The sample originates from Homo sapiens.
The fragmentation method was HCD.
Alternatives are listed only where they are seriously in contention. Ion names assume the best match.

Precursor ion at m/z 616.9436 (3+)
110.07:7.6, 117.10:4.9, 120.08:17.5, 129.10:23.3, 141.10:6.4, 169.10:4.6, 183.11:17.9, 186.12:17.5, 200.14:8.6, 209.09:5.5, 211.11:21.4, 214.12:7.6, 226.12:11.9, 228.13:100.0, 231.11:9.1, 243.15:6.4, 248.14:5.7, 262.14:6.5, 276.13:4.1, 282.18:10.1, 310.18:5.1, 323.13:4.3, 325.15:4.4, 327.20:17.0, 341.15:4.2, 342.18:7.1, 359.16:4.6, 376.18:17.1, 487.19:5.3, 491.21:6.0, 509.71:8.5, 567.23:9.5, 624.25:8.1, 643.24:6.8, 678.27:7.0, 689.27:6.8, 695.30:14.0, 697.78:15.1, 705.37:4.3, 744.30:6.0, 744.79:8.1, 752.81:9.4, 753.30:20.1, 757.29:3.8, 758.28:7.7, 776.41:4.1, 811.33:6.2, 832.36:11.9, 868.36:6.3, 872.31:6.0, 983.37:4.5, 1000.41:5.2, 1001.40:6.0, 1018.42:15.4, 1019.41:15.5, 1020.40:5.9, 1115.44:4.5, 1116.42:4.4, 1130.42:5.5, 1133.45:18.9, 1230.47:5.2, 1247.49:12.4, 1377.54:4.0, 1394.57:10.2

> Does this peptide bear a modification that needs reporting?
Modified: yes (deamidation on N7).

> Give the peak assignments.
y(2) +KD 262.14, y(3) +N 376.18, y(4) +D 491.21, y(6) +GF 695.30, y(7) +H 832.36, y(9) +GE 1018.42, y(9)++ 509.71, y(10) +N[Deamidated] 1133.45, y(10)++ 567.23, y(11) +N 1247.49, y(11)++ 624.25, y(12) +F 1394.57, y(12)++ 697.78, b(2) +IN 228.13, b(3) +V 327.20, y(3)-NH3 359.16, y(6)-NH3 678.27, y(9)-H2O 1000.41, y(9)-NH3 1001.40, y(10)-H2O 1115.44, y(10)-NH3 1116.42, y(11)-NH3 1230.47, y(12)-NH3 1377.54, y(12)-NH3++ 689.27, y(13)-H2O++ 752.81, y(13)-NH3++ 753.30, b(2)-NH3 211.11, b(3)-NH3 310.18, a(2) 200.14, internal-NV-CO 186.12, internal-NV 214.12, internal-NK 243.15, internal-QF-CO 248.14, internal-QF 276.13, imm(H) 110.07, imm(F) 120.08

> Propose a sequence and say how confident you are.
INVQFNN[Deamidated]GEHGFDNKD, very strong

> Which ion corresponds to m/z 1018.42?
The peak at m/z 1018.42 is the ion y(9), which here means the last 9 residues (GEHGFDNKD), charge 1+.

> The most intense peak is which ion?
The ion observed at m/z 228.13 is b(2). It represents the first 2 residues (IN), charge 1+.

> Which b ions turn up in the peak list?
b2 and b3.